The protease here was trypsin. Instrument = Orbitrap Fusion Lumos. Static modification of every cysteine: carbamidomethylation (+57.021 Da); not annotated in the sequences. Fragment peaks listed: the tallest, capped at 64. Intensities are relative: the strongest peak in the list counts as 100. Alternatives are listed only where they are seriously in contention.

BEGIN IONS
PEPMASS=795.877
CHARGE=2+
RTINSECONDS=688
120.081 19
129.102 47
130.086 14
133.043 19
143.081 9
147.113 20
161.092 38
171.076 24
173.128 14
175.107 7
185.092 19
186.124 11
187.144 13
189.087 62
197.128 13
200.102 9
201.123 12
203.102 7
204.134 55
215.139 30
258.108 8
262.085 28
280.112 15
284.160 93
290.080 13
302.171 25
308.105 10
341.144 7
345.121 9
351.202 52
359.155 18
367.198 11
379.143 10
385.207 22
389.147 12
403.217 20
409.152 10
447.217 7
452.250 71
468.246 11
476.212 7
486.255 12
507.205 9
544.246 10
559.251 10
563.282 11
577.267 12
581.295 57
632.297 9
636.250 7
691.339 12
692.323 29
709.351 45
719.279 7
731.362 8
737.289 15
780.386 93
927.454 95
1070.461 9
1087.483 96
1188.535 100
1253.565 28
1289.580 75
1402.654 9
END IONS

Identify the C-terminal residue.
Lysine (K)

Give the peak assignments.
mz,ion
147.113,y1 +K
204.134,y2 +G
351.202,y3 +F
452.250,y4 +T
581.295,y5 +E
709.351,y6 +Q
780.386,y7 +A
927.454,y8 +F
1087.483,y9 +C
544.246,y9(2+)
1188.535,y10 +T
1289.580,y11 +T
1402.654,y12 +L
189.087,b2 +TS
302.171,b3 +L
403.217,b4 +T
129.102,y1-H2O
130.086,y1-NH3
186.124,y2-H2O
563.282,y5-H2O
691.339,y6-H2O
692.323,y6-NH3
1070.461,y9-NH3
171.076,b2-H2O
284.160,b3-H2O
385.207,b4-H2O
486.255,b5-H2O
161.092,a2
173.128,internal-SL-CO
175.107,internal-TT-CO
185.092,internal-TT-H2O
187.144,internal-LT-CO
197.128,internal-LT-H2O
200.102,internal-AQ
201.123,internal-SL
203.102,internal-TT
215.139,internal-LT
258.108,internal-QE
262.085,internal-TC
280.112,internal-CF-CO
308.105,internal-CF
341.144,internal-QET-H2O
359.155,internal-QET
379.143,internal-CFA
409.152,internal-TCF
476.212,internal-FAQE
507.205,internal-CFAQ
120.081,Imm-F
133.043,Imm-C(cam)

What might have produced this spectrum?
TSLTTCFAQETFGK
Est. probability: 0.99
Also possible: -

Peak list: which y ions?
y1, y2, y3, y4, y5, y6, y7, y8, y9, y10, y11 and y12.

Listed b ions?
b2, b3 and b4.

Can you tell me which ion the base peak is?
m/z 1188.535: y10, the last 10 residues (TCFAQETFGK), charge 1+.

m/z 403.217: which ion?
The peak at m/z 403.217 comes from b4, that is, the first 4 residues (TSLT), charge 1+.